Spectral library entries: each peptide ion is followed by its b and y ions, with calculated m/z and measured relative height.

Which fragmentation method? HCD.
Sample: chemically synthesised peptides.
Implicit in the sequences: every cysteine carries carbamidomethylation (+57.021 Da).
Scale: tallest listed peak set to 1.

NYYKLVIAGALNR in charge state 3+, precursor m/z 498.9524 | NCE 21
> 175.119 / 0.02 <y1>
> 237.145 / 0.05 <y4^2>
> 265.656 / 0.08 <y5^2>
> 278.114 / 0.14 <b2>
> 289.162 / 0.08 <y2>
> 301.174 / 0.28 <y6^2>
> 357.716 / 0.12 <y7^2>
> 391.216 / 0.07 <b6^2>
> 402.246 / 0.24 <y3>
> 441.177 / 0.03 <b3>
> 447.758 / 0.10 <b7^2>
> 473.283 / 0.17 <y4>
> 483.276 / 0.13 <b8^2>
> 511.787 / 0.05 <b9^2>
> 527.840 / 0.04 <y10^2>
> 530.305 / 1.00 <y5>
> 547.306 / 0.02 <b10^2>
> 569.272 / 0.02 <b4>
> 601.342 / 0.75 <y6>
> 609.372 / 0.44 <y11^2>
> 682.356 / 0.09 <b5>
> 714.426 / 0.16 <y7>
> 781.424 / 0.43 <b6>
> 813.494 / 0.02 <y8>
> 894.508 / 0.18 <b7>
> 926.578 / 0.03 <y9>
> 965.545 / 0.03 <b8>
> 1022.567 / 0.02 <b9>

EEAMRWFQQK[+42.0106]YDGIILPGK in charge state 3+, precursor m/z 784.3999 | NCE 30
> 147.113 / 0.09 <y1>
> 204.134 / 0.12 <y2>
> 259.092 / 0.06 <b2>
> 301.187 / 1.00 <y3>
> 330.130 / 0.03 <b3>
> 414.271 / 0.20 <y4>
> 527.355 / 0.09 <y5>
> 617.271 / 0.08 <b5>
> 688.824 / 0.12 <b10^2>
> 697.461 / 0.11 <y7>
> 770.356 / 0.01 <b11^2>
> 803.350 / 0.05 <b6>
> 812.488 / 0.18 <y8>
> 856.380 / 0.06 <b13^2>
> 912.922 / 0.02 <b14^2>
> 946.015 / 0.02 <y15^2>
> 950.419 / 0.12 <b7>
> 975.551 / 0.23 <y9>
> 1011.535 / 0.03 <y16^2>
> 1047.054 / 0.08 <y17^2>
> 1078.477 / 0.12 <b8>
> 1145.656 / 0.06 <y10>
> 1206.536 / 0.15 <b9>
> 1273.715 / 0.03 <y11>
> 1376.642 / 0.05 <b10>

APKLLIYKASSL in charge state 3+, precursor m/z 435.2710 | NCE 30
> 132.102 / 0.41 <y1>
> 169.097 / 0.08 <b2>
> 219.134 / 0.15 <y2>
> 262.184 / 0.03 <b5^2>
> 297.192 / 0.13 <b3>
> 306.166 / 0.02 <y3>
> 318.726 / 0.01 <b6^2>
> 334.684 / 0.04 <y6^2>
> 377.203 / 0.03 <y4>
> 410.276 / 0.37 <b4>
> 464.305 / 0.03 <b8^2>
> 499.823 / 0.04 <b9^2>
> 505.298 / 0.32 <y5>
> 523.360 / 1.00 <b5>
> 543.340 / 0.05 <b10^2>
> 586.856 / 0.03 <b11^2>
> 616.884 / 0.08 <y11^2>
> 636.444 / 0.30 <b6>
> 668.361 / 0.72 <y6>
> 781.445 / 0.10 <y7>
> 799.508 / 0.13 <b7>
> 894.529 / 0.05 <y8>
> 1007.614 / 0.03 <y9>

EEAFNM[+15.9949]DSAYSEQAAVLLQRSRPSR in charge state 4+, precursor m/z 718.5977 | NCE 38
> 175.119 / 0.44 <y1>
> 259.092 / 0.54 <b2>
> 262.151 / 0.07 <y2>
> 330.130 / 0.18 <b3>
> 359.204 / 0.28 <y3>
> 494.627 / 0.07 <y13^3>
> 537.641 / 0.07 <y14^3>
> 556.836 / 0.11 <y9^2>
> 566.652 / 0.24 <y15^3>
> 606.370 / 0.10 <y10^2>
> 621.006 / 0.30 <y16^3>
> 641.889 / 0.21 <y11^2>
> 644.685 / 0.17 <y17^3>
> 673.696 / 0.28 <y18^3>
> 677.407 / 0.43 <y12^2>
> 741.437 / 0.44 <y13^2>
> 761.050 / 0.06 <y20^3>
> 805.958 / 0.33 <y14^2>
> 849.474 / 1.00 <y15^2>
> 931.006 / 0.59 <y16^2>
> 966.524 / 0.26 <y17^2>
> 1010.040 / 0.30 <y18^2>
> 1067.554 / 0.15 <y19^2>

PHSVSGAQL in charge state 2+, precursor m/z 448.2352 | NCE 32
> 132.102 / 1.00 <y1>
> 235.119 / 0.71 <b2>
> 260.160 / 0.07 <y2>
> 283.140 / 0.07 <b6^2>
> 318.659 / 0.22 <b7^2>
> 322.151 / 0.17 <b3>
> 421.219 / 0.14 <b4>
> 508.251 / 0.10 <b5>
> 565.273 / 0.96 <b6>
> 636.310 / 0.80 <b7>
> 764.369 / 0.25 <b8>

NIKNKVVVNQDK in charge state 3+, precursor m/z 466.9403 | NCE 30
> 147.113 / 0.10 <y1>
> 262.140 / 0.10 <y2>
> 299.687 / 0.04 <b5^2>
> 302.158 / 0.04 <y5^2>
> 349.221 / 0.05 <b6^2>
> 351.693 / 0.03 <y6^2>
> 390.198 / 0.09 <y3>
> 398.756 / 0.03 <b7^2>
> 401.227 / 0.01 <y7^2>
> 504.241 / 0.55 <y4>
> 522.296 / 0.08 <y9^2>
> 586.343 / 0.04 <y10^2>
> 598.367 / 0.11 <b5>
> 603.310 / 1.00 <y5>
> 642.885 / 0.21 <y11^2>
> 697.436 / 0.16 <b6>
> 702.378 / 0.63 <y6>
> 796.504 / 0.06 <b7>
> 801.446 / 0.12 <y7>
> 929.541 / 0.03 <y8>
> 1043.584 / 0.02 <y9>

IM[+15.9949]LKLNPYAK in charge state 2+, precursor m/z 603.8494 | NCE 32
> 147.113 / 0.18 <y1>
> 218.150 / 0.21 <y2>
> 261.127 / 0.54 <b2>
> 374.211 / 0.10 <b3>
> 381.213 / 0.07 <y3>
> 417.248 / 0.03 <y7^2>
> 473.790 / 0.11 <y8^2>
> 478.266 / 1.00 <y4>
> 502.306 / 0.02 <b4>
> 547.307 / 0.29 <y9^2>
> 729.433 / 0.10 <b6>
> 833.488 / 0.39 <y7>
> 946.572 / 0.85 <y8>
> 989.549 / 0.01 <b8>
> 1060.586 / 0.03 <b9>
> 1093.607 / 0.11 <y9>

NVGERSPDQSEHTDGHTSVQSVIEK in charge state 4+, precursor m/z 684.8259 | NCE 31
> 147.113 / 0.31 <y1>
> 214.119 / 0.31 <b2>
> 271.140 / 0.03 <b3>
> 276.155 / 0.28 <y2>
> 389.239 / 0.24 <y3>
> 488.308 / 0.04 <y4>
> 492.231 / 0.03 <b9^2>
> 513.258 / 0.10 <y14^3>
> 535.747 / 0.03 <b10^2>
> 556.284 / 0.06 <b5>
> 575.340 / 0.18 <y5>
> 582.919 / 0.10 <b16^3>
> 585.283 / 0.07 <y16^3>
> 592.817 / 0.08 <y11^2>
> 616.602 / 0.17 <b17^3>
> 627.969 / 0.06 <y17^3>
> 643.316 / 0.07 <b6>
> 645.612 / 0.08 <b18^3>
> 668.797 / 0.06 <b12^2>
> 678.635 / 0.07 <b19^3>
> 700.854 / 0.08 <y13^2>
> 703.398 / 0.31 <y6>
> 719.321 / 0.04 <b13^2>
> 721.321 / 0.18 <b20^3>
> 727.673 / 0.03 <y20^3>
> 750.332 / 0.15 <b21^3>
> 769.384 / 0.14 <y14^2>
> 776.835 / 0.17 <b14^2>
> 783.355 / 0.03 <b22^3>
> 802.467 / 0.17 <y7>
> 805.346 / 0.15 <b15^2>
> 833.905 / 0.06 <y15^2>
> 841.728 / 1.00 <y23^3>
> 855.396 / 0.31 <b8>
> 873.875 / 0.14 <b16^2>
> 874.751 / 0.06 <y24^3>
> 877.421 / 0.06 <y16^2>
> 889.499 / 0.24 <y8>
> 941.451 / 0.03 <y17^2>
> 967.915 / 0.03 <b18^2>
> 990.547 / 0.17 <y9>
> 1017.449 / 0.01 <b19^2>
> 1070.486 / 0.04 <b10>
> 1081.478 / 0.03 <b20^2>
> 1124.994 / 0.06 <b21^2>
> 1184.627 / 0.03 <y11>
> 1199.529 / 0.11 <b11>
> 1299.654 / 0.03 <y12>

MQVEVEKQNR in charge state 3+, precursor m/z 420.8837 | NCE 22
> 260.106 / 0.17 <b2>
> 273.161 / 0.02 <y4^2>
> 337.683 / 0.01 <y5^2>
> 359.175 / 0.02 <b3>
> 387.217 / 0.06 <y6^2>
> 417.220 / 0.04 <y3>
> 451.738 / 0.13 <y7^2>
> 501.272 / 1.00 <y8^2>
> 545.315 / 0.03 <y4>
> 565.302 / 0.64 <y9^2>
> 674.358 / 0.04 <y5>
> 773.426 / 0.03 <y6>
> 902.469 / 0.02 <y7>